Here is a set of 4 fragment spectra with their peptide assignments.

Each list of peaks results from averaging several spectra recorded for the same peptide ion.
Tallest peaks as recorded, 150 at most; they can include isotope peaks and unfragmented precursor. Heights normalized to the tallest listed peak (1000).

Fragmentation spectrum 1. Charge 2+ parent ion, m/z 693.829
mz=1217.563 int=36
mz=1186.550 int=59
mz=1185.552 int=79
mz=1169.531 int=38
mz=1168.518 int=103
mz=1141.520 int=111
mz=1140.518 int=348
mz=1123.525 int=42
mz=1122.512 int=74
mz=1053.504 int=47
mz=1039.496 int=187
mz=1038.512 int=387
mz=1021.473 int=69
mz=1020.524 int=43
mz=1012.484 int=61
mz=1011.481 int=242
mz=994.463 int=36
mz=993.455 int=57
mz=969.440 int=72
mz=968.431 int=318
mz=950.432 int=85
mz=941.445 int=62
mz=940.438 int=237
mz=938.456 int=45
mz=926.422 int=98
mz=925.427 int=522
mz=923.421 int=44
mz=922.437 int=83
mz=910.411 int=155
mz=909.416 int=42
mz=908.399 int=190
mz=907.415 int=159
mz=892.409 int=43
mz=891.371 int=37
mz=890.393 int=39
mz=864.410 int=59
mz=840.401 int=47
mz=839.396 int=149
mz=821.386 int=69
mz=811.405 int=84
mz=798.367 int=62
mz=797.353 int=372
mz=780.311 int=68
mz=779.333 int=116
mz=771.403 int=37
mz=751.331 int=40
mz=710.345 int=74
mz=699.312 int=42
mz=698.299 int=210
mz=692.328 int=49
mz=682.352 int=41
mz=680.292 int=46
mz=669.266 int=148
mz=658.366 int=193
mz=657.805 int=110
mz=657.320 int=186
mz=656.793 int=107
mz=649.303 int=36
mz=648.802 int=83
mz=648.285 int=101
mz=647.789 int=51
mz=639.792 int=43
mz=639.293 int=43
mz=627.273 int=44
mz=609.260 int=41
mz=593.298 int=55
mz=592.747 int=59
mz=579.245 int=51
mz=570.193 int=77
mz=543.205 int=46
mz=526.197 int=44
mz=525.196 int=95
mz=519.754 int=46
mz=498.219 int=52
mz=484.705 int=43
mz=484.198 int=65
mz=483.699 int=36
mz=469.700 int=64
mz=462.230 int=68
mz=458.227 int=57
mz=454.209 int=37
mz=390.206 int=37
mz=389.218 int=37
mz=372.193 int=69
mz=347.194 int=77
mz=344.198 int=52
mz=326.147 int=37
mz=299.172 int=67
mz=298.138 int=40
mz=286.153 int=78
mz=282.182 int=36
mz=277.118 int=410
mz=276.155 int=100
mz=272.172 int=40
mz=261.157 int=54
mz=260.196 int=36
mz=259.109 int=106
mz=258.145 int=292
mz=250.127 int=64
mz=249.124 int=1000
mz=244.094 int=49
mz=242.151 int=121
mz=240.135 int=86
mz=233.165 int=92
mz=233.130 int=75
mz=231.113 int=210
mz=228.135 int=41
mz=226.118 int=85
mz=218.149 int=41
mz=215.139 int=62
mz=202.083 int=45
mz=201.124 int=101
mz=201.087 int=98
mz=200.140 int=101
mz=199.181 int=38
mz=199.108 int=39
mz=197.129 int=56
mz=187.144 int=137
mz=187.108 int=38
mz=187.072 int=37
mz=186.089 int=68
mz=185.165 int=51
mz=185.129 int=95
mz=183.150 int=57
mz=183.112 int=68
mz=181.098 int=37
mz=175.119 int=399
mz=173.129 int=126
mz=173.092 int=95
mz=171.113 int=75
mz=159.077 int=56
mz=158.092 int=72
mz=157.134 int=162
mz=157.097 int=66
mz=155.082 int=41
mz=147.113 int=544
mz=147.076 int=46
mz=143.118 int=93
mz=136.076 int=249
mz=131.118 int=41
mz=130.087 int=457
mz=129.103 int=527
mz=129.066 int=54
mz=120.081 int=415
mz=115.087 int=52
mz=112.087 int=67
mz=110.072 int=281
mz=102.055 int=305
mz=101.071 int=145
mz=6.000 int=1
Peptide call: KAM(ox)NSFICSVDR
How sure: 90%
Ions assigned: immonium R-NH3 = 112.09, immonium F = 120.08, y1-NH3 = 158.09, y1 = 175.12, b2-NH3 = 183.11, b2 = 200.14, y3-NH3 = 372.19, y3 = 389.22, y4-H2O = 458.23, y5 = 579.25, y7-H2O = 821.39, y7 = 839.40, y7 M+1 = 840.40, y8-H2O = 908.40, y8-NH3 = 909.42, y10-CH4SO = 1123.53

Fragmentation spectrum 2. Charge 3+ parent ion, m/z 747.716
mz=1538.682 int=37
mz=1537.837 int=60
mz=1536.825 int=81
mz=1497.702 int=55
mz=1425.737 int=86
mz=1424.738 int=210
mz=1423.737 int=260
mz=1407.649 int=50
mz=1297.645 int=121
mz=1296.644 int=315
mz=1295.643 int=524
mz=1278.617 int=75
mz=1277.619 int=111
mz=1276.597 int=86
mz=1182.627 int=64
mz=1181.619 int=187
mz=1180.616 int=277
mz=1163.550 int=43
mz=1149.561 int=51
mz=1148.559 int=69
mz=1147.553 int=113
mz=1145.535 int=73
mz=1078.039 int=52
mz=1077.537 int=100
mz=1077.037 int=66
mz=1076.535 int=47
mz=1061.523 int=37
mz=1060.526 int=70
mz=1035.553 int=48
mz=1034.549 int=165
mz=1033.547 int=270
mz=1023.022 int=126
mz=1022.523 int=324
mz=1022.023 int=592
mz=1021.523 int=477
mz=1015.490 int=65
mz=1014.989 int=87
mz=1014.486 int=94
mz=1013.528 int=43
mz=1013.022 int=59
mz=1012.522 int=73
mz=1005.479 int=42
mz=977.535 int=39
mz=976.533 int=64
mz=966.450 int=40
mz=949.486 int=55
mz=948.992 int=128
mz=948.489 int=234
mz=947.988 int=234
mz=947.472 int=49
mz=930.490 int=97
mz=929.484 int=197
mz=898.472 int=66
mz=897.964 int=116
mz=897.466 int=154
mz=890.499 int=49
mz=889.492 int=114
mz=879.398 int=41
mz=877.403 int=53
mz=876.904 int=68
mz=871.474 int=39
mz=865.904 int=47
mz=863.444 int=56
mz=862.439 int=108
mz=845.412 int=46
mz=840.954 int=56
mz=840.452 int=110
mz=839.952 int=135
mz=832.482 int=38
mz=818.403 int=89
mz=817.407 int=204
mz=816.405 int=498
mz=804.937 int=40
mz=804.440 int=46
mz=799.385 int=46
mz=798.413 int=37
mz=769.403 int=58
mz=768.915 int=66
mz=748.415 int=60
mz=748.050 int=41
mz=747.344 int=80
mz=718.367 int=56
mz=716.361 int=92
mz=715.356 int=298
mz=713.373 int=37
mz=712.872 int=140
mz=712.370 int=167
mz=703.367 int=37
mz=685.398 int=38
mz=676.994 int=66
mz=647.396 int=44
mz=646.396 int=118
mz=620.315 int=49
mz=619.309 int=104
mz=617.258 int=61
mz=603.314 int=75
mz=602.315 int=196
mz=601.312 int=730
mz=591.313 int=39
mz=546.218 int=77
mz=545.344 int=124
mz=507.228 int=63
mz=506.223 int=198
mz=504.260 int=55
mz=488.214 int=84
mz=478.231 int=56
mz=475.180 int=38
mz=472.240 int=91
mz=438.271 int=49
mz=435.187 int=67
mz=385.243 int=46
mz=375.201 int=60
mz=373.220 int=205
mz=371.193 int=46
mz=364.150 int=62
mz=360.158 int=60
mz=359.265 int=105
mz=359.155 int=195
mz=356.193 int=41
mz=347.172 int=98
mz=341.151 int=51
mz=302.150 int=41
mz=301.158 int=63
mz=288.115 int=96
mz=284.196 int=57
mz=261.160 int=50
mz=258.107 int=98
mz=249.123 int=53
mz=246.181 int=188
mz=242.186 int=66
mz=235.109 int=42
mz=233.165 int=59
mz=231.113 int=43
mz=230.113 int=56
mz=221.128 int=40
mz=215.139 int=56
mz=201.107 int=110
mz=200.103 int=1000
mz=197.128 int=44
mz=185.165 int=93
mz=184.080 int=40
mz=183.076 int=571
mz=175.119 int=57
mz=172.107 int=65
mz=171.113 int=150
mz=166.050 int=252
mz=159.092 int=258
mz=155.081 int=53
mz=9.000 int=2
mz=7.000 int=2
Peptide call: AQFTDAAIKNF(deam)GSGWTWLVK
How sure: 99%
Ions assigned: immonium W = 159.09, a2 = 172.11, b2-NH3 = 183.08, b2-NH3 M+1 = 184.08, b2 = 200.10, b2 M+1 = 201.11, int(FT-CO) = 221.13, int(FT-H2O) = 231.11, int(IK) = 242.19, y2 = 246.18, int(FT) = 249.12, int(DAA) = 258.11, int(TDA) = 288.12, b3 = 347.17, int(TDAA) = 359.16, y3 = 359.27, int(TDAA) M+1 = 360.16, int(FTD) = 364.15, int(DAAI) = 371.19, int(FTDA) = 435.19, y4 = 545.34, b5-NH3 = 546.22, b6-NH3 = 617.26, y5 = 646.40, y5 M+1 = 647.40, y12-H2O^2 = 703.37, y12^2 = 712.37, y12^2 M+1 = 712.87, y12^2 M+2 = 713.37, y13^2 = 768.92, y14^2 = 804.44, y14^2 M+1 = 804.94, y15^2 = 839.95, y15^2 M+1 = 840.45, y15^2 M+2 = 840.95, y7 = 889.49, y7 M+1 = 890.50, y16^2 = 897.47, y16^2 M+1 = 897.96, y16^2 M+2 = 898.47, y17^2 = 947.99, y17^2 M+1 = 948.49, y17^2 M+2 = 948.99, y17^2 M+3 = 949.49, y8 = 976.53, y8 M+1 = 977.54, y18-H2O^2 = 1012.52, y18-H2O^2 M+1 = 1013.02, y18-H2O^2 M+2 = 1013.53, y18^2 = 1021.52, y18^2 M+1 = 1022.02, y18^2 M+2 = 1022.52, y18^2 M+3 = 1023.02, y9 = 1033.55, y9 M+1 = 1034.55, y9 M+2 = 1035.55, y11 = 1295.64, y11 M+1 = 1296.64, y11 M+2 = 1297.65, y12 = 1423.74, y12 M+1 = 1424.74, y12 M+2 = 1425.74, y13 = 1536.83, y13 M+1 = 1537.84

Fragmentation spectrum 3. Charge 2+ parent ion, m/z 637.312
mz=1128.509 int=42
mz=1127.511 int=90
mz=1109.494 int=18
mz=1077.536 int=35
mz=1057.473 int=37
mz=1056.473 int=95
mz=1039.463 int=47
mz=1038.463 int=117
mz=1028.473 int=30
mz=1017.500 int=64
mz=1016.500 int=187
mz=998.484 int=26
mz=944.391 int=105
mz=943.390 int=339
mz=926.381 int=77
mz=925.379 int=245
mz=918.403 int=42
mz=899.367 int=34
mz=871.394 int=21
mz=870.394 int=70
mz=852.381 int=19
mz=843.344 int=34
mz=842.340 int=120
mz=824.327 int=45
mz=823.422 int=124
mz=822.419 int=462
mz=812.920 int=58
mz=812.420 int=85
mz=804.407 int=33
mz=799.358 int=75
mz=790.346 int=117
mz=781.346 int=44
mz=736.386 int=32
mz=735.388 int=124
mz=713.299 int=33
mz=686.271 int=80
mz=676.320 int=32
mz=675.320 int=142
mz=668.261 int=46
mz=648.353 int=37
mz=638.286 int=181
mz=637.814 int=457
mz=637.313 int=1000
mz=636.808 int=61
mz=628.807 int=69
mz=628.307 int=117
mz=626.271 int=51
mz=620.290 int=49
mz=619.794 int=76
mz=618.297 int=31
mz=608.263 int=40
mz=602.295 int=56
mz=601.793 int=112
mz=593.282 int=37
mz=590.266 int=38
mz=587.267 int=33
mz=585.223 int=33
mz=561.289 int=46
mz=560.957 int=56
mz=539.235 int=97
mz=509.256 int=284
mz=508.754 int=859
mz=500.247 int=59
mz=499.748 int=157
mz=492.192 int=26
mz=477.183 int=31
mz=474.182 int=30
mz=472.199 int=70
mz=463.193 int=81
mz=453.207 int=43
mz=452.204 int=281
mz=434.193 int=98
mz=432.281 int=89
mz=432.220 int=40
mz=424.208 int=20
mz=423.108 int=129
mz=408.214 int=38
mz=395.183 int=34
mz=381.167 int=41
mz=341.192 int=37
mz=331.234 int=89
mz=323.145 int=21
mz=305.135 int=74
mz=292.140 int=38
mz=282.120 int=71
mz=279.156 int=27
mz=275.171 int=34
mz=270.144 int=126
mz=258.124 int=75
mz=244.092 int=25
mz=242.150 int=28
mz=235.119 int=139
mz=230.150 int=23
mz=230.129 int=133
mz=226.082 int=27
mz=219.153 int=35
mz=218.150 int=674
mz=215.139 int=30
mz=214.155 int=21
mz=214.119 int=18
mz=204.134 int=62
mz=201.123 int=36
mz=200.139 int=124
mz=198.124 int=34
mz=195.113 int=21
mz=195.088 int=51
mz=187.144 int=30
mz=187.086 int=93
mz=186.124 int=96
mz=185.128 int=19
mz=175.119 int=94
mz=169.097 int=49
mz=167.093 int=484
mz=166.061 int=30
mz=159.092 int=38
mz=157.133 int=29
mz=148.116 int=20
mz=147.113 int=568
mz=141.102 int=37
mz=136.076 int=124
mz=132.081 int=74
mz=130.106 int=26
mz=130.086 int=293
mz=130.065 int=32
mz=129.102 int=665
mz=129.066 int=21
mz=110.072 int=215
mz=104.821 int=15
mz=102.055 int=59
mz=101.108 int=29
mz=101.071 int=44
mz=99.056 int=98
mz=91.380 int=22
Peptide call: AWH(cam)SSSETIAK
How sure: 99%
Ions assigned: immonium K = 101.11, immonium E = 102.06, immonium H = 110.07, y1-H2O = 129.10, y1-NH3 = 130.09, y1-H2O M+1 = 130.11, y1 = 147.11, y1 M+1 = 148.12, int(IA-CO) = 157.13, immonium W = 159.09, int(IA) = 185.13, int(TI-CO) = 187.14, y2-H2O = 200.14, y2-NH3 = 201.12, int(TI) = 215.14, y2 = 218.15, y2 M+1 = 219.15, a2 = 230.13, b2 = 258.12, int(H(cam)S) = 282.12, y3 = 331.23, int(WH(cam)) = 381.17, a3 = 424.21, y4 = 432.28, b3-H2O = 434.19, b3 = 452.20, b3 M+1 = 453.21, b8-H2O^2 = 463.19, b8^2 = 472.20, y9-H2O^2 = 499.75, y9-H2O^2 M+1 = 500.25, y9^2 = 508.75, y9^2 M+1 = 509.26, b4 = 539.24, y10-NH3^2 = 593.28, y10^2 = 601.79, y10^2 M+1 = 602.30, b5-H2O = 608.26, b5 = 626.27, precursor-H2O^2 = 628.31, precursor-H2O^2 M+1 = 628.81, precursor^2 = 637.31, precursor^2 M+1 = 637.81, y6 = 648.35, b6 = 713.30, y7 = 735.39, y7 M+1 = 736.39, y8-H2O = 804.41, y8 = 822.42, y8 M+1 = 823.42, b7-H2O = 824.33, b7 = 842.34, b7 M+1 = 843.34, b8-H2O = 925.38, b8-H2O M+1 = 926.38, b8 = 943.39, b8 M+1 = 944.39, y9-H2O = 998.48, y9 = 1016.50, y9 M+1 = 1017.50, a9 = 1028.47, b9-H2O = 1038.46, b9-H2O M+1 = 1039.46, b9 = 1056.47, b9 M+1 = 1057.47, b10-H2O = 1109.49, b10 = 1127.51, b10 M+1 = 1128.51

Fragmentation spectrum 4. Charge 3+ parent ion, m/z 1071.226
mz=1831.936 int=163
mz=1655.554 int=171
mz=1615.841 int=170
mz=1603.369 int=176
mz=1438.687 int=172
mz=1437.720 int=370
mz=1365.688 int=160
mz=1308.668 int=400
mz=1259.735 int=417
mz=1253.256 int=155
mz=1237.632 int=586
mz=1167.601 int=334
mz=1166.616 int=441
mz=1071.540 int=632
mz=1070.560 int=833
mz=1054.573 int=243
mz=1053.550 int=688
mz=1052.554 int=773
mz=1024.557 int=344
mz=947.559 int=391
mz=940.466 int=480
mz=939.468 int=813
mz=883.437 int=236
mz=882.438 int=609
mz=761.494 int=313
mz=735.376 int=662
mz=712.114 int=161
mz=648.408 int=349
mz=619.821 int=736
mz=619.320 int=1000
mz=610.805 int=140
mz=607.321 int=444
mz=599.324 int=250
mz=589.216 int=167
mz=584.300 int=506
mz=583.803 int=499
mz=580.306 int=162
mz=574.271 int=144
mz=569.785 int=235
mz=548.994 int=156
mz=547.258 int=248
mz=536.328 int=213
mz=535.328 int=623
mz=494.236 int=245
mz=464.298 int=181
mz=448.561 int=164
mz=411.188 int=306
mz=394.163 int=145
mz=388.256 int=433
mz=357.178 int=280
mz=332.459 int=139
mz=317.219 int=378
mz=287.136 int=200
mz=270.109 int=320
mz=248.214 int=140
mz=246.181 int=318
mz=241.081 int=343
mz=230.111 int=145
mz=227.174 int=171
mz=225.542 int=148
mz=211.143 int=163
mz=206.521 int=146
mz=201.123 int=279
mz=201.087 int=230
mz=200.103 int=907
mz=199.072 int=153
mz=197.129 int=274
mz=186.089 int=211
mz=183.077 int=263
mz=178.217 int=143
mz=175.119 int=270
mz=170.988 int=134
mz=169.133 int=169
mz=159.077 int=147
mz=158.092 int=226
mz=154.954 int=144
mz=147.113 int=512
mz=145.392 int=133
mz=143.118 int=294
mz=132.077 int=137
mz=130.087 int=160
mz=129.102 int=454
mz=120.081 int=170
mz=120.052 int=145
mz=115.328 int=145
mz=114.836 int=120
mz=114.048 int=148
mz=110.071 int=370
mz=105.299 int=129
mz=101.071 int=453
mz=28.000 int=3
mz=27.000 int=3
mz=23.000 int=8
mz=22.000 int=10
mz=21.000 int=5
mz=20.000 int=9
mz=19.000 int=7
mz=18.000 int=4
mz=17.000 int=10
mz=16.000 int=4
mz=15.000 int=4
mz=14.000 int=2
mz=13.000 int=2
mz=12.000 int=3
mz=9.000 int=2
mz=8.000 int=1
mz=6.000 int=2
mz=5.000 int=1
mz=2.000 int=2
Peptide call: T(prop)ALHEQFGINAAESAQEVAQIADIIFAAVK
How sure: 90%
Ions assigned: immonium Q = 101.07, immonium H = 110.07, immonium F = 120.08, y1-H2O = 129.10, a1 = 130.09, y1 = 147.11, a2 = 201.12, y2 = 246.18, int(SAQ) = 287.14, y3 = 317.22, int(QEV) = 357.18, y4 = 388.26, y5 = 535.33, y5 M+1 = 536.33, b10^2 = 584.30, b11-H2O^2 = 610.81, y6 = 648.41, y7 = 761.49, y9 = 947.56, y12 = 1259.74, b13 = 1438.69

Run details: The biological source of the sample is Escherichia coli. Ion dissociation was performed by HCD.